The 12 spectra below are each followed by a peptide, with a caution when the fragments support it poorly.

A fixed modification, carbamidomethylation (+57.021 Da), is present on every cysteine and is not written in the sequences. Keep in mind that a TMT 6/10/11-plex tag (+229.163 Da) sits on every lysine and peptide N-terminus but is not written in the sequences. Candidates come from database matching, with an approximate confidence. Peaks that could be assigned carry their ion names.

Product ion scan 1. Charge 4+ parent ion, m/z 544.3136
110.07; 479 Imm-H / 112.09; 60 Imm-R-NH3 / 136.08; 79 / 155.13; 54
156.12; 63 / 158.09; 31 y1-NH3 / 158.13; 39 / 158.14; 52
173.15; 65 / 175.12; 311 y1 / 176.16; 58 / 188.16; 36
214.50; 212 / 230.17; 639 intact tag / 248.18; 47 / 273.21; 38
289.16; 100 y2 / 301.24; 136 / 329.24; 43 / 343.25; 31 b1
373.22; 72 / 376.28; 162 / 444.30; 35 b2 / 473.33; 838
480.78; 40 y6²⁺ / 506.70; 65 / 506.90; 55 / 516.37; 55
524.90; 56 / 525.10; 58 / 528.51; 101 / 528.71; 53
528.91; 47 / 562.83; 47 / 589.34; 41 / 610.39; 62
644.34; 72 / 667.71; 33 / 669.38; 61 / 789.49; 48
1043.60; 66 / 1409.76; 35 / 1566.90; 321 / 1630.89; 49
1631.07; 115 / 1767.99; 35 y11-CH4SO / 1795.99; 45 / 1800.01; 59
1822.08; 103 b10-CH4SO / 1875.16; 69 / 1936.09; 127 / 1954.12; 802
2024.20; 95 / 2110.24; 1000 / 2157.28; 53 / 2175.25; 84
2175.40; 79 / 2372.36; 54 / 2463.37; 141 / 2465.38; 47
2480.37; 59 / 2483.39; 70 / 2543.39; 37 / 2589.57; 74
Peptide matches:
  LTHKM[Oxidation]EANKENR - highly likely, 90%

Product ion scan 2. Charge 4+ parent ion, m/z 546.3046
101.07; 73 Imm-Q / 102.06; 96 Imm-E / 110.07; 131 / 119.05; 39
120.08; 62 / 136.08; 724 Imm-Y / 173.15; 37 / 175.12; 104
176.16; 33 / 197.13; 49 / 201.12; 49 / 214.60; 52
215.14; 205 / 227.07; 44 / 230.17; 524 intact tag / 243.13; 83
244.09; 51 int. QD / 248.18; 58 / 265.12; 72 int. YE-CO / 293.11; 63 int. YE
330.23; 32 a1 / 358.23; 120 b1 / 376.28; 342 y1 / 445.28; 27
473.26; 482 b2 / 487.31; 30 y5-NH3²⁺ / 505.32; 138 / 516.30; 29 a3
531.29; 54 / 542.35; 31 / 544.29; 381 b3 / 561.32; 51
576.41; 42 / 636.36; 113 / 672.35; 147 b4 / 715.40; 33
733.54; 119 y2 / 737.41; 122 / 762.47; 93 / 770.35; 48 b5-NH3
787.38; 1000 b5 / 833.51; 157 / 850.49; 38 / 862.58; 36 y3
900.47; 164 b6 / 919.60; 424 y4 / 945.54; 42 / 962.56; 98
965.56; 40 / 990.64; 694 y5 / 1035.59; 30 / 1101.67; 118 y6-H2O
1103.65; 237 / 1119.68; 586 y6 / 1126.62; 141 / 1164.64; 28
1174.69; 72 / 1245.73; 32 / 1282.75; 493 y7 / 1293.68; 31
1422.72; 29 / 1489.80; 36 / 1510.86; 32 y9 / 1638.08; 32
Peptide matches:
  QDAQDLYEAGEKK - almost certain, 99%

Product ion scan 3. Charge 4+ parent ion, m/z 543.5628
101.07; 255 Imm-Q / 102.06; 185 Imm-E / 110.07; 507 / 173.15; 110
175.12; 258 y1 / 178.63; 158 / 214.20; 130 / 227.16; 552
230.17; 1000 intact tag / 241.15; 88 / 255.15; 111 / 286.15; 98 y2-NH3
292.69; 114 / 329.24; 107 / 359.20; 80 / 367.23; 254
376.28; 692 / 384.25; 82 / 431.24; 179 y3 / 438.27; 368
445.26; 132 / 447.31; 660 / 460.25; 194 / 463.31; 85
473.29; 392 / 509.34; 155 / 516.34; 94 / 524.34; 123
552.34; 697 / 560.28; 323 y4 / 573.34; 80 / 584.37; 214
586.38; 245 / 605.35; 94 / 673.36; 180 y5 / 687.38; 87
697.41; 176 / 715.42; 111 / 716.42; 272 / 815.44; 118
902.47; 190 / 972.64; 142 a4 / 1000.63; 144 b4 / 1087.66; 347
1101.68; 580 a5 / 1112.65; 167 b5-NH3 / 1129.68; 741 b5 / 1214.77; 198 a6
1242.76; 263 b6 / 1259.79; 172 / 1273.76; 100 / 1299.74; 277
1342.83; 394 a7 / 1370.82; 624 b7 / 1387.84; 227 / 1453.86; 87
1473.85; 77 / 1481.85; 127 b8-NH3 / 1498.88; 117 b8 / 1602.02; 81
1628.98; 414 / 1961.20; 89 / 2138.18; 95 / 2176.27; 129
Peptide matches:
  RKQEELQQLEQQR - almost certain, 99%

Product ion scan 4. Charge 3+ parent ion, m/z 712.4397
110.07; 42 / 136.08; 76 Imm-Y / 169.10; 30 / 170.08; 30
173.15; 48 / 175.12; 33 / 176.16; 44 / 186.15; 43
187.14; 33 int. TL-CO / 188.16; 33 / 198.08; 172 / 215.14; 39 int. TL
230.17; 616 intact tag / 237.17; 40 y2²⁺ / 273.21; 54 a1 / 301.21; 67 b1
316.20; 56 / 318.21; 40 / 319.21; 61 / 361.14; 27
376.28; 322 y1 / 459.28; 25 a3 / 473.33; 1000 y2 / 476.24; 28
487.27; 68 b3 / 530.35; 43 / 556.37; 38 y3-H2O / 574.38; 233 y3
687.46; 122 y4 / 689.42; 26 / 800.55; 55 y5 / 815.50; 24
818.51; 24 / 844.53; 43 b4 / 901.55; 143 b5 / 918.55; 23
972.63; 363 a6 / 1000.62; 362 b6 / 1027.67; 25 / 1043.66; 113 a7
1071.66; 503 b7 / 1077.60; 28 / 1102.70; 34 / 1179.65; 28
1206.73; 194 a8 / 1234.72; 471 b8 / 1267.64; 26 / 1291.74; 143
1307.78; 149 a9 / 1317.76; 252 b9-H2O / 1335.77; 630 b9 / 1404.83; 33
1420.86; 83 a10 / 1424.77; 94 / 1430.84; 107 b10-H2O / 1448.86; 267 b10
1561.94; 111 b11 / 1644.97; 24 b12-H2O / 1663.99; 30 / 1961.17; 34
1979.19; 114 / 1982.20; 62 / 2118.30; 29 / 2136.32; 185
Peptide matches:
  AGEKGVAYTLLTPK - almost certain, 99%

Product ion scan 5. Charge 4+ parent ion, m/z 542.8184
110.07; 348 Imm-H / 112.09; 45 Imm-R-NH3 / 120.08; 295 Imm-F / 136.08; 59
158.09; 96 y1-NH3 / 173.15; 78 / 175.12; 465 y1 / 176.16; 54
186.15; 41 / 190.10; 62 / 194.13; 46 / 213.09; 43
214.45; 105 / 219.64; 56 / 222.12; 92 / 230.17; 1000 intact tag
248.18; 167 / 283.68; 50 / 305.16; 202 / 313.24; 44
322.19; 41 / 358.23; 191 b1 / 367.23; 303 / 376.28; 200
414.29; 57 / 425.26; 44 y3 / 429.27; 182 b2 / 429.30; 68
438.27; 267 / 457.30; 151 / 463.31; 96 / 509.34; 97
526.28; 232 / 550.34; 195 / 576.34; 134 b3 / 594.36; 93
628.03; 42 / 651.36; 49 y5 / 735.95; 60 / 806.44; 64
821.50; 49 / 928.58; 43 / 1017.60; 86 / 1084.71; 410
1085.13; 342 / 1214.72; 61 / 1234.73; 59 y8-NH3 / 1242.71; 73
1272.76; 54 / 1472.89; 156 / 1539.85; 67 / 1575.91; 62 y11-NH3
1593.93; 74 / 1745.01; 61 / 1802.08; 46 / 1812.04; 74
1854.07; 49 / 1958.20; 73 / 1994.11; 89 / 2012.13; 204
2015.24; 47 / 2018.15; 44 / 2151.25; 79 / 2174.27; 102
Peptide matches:
  QAFPMISKRPEHLR - highly likely, 90%

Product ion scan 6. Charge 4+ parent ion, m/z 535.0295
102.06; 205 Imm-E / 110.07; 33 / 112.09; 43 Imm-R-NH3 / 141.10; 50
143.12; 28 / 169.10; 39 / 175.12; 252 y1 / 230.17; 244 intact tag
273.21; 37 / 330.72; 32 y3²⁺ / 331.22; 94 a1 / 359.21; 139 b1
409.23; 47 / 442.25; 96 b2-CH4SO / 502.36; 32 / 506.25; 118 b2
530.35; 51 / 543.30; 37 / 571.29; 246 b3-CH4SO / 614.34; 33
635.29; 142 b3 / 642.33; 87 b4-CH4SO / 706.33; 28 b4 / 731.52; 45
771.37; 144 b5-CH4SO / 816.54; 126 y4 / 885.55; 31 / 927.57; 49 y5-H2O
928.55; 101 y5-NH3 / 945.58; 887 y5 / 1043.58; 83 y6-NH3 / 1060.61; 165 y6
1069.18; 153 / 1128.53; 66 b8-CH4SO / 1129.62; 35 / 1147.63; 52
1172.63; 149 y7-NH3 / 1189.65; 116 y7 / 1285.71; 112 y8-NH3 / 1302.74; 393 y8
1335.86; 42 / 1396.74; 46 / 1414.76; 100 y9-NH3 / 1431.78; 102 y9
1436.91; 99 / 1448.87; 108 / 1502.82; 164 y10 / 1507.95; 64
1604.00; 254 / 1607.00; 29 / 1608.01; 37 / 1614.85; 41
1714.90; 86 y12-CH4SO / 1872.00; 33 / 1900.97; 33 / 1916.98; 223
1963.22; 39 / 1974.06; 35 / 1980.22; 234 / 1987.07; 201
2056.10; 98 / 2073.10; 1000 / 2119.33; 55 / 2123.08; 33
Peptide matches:
  EM[Oxidation]EAELEDERKQR - almost certain, 99%

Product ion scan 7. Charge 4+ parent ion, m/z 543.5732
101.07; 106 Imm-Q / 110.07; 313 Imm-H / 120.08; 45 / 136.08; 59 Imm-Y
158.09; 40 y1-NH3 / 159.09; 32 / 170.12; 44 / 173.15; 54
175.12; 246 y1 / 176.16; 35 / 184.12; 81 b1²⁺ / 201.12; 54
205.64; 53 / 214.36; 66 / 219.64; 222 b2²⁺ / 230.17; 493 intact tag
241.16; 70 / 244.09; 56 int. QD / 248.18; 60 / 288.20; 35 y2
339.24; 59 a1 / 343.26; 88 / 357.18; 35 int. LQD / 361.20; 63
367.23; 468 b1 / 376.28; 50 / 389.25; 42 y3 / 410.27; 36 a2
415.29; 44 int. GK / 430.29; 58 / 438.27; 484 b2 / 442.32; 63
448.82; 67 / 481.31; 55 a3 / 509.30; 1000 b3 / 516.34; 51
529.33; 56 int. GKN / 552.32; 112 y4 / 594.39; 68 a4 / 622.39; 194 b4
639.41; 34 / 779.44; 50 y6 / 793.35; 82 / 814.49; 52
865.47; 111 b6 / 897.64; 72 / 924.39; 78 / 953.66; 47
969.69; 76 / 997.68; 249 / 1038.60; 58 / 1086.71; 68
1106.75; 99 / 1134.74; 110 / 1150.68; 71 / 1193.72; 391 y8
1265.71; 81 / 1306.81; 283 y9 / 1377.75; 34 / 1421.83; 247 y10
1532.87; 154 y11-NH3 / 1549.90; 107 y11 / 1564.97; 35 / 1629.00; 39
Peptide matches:
  HAALQDIGKNIYTIR - almost certain, 99%

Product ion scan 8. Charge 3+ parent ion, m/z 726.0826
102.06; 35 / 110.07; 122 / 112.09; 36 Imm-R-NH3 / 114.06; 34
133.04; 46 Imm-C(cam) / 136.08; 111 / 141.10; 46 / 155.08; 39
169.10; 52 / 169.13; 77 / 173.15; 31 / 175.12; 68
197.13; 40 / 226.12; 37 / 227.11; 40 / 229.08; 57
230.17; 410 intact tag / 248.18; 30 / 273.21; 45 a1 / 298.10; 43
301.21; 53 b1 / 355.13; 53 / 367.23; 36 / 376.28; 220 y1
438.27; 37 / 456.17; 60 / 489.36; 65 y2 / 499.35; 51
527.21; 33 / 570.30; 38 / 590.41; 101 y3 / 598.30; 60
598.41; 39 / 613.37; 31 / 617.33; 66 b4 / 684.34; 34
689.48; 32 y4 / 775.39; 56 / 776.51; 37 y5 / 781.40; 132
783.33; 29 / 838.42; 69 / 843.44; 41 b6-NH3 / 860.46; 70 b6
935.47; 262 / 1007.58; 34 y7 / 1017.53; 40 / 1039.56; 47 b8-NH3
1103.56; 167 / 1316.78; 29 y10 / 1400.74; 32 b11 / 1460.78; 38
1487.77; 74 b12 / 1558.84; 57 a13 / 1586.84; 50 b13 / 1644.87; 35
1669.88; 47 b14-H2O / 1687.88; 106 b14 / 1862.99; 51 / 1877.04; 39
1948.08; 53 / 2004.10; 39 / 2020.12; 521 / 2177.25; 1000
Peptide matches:
  ACGVSRPVIACSVTIK - almost certain, 99%

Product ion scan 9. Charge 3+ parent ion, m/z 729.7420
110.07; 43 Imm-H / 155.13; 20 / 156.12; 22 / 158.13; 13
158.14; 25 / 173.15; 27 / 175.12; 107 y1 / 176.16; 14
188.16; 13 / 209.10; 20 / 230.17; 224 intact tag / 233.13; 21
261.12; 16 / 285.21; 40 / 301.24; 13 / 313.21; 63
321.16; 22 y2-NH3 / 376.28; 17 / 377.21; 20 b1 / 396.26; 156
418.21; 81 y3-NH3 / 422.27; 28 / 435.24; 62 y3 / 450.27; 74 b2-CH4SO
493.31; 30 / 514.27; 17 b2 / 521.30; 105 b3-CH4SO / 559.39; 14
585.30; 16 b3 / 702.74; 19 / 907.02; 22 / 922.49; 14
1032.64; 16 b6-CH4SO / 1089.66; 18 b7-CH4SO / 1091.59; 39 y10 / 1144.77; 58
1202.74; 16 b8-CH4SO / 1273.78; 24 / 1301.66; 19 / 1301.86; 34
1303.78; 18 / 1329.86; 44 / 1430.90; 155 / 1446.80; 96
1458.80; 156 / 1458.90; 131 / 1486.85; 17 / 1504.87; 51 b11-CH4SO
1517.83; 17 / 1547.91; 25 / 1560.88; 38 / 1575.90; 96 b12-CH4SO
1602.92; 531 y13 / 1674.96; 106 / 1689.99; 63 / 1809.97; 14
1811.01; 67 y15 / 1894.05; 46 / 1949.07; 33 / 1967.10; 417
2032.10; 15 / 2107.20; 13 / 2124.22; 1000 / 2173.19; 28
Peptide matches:
  M[Oxidation]HAPGKGLSQSALPYR - highly likely, 90%

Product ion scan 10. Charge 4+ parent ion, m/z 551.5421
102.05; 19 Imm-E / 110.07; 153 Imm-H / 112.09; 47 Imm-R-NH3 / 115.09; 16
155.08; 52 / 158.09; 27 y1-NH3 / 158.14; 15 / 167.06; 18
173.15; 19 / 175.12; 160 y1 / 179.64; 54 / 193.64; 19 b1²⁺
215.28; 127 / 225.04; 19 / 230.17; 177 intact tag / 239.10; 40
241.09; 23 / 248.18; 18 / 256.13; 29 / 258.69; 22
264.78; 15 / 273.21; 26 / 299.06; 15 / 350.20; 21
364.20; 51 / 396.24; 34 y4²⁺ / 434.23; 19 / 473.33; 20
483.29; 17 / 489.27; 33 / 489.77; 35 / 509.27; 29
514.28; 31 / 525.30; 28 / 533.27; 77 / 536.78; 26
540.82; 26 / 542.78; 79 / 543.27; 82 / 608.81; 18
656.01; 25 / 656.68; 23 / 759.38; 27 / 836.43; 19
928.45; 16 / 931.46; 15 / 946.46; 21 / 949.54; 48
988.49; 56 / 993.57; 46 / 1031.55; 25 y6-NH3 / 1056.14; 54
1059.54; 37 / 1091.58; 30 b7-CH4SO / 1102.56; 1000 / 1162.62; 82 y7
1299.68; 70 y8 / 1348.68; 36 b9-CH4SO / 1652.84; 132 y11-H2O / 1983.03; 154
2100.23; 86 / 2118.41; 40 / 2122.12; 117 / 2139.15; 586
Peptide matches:
  RM[Oxidation]EELHNQEMQKR - almost certain, 99%

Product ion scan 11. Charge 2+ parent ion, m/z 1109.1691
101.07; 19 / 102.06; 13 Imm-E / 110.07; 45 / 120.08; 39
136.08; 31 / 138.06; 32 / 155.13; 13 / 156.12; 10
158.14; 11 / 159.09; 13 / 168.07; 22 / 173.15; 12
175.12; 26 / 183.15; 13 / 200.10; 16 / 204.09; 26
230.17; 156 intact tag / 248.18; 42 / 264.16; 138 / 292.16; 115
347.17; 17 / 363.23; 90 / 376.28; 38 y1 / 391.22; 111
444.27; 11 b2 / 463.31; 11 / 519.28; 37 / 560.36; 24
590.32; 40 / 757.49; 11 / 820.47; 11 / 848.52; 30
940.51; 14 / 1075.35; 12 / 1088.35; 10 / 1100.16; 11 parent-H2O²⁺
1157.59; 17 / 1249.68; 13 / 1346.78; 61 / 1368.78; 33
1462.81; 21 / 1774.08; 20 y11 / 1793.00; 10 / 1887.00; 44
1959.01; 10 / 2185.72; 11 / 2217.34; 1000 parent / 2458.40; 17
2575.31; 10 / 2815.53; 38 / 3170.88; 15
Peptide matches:
  VDSLLENLEKIEK - about even, 60%
  something else - about even, 40%

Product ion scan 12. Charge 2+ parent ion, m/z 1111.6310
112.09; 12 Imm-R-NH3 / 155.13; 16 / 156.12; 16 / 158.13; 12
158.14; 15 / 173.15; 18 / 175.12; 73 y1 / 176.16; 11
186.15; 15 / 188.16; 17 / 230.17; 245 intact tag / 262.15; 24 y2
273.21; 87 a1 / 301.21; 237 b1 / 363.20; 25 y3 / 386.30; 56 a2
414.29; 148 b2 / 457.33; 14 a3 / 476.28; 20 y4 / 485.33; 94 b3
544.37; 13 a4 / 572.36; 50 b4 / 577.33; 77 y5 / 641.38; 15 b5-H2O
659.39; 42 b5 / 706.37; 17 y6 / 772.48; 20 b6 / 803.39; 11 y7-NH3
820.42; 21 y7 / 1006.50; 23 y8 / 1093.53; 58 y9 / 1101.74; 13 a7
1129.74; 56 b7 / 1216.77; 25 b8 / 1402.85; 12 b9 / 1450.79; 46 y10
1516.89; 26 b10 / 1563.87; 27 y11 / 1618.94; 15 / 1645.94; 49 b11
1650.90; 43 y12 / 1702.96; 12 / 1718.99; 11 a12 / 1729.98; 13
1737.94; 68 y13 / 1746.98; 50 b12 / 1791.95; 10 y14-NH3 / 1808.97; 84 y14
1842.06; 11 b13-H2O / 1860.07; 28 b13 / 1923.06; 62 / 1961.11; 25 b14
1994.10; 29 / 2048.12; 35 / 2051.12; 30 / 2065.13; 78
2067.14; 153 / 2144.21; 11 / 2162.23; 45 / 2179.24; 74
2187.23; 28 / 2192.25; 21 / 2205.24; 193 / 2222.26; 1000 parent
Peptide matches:
  AIASSLKSWNETLTSR - almost certain, 99%

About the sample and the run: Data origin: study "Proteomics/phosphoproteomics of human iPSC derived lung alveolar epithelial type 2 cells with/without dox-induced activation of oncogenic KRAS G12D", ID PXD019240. The sample derives from Homo sapiens. The proteins underwent trypsin digestion. Spectra were acquired on Q Exactive HF-X. Fragments with a clear isotope pattern were recalculated as singly charged ions.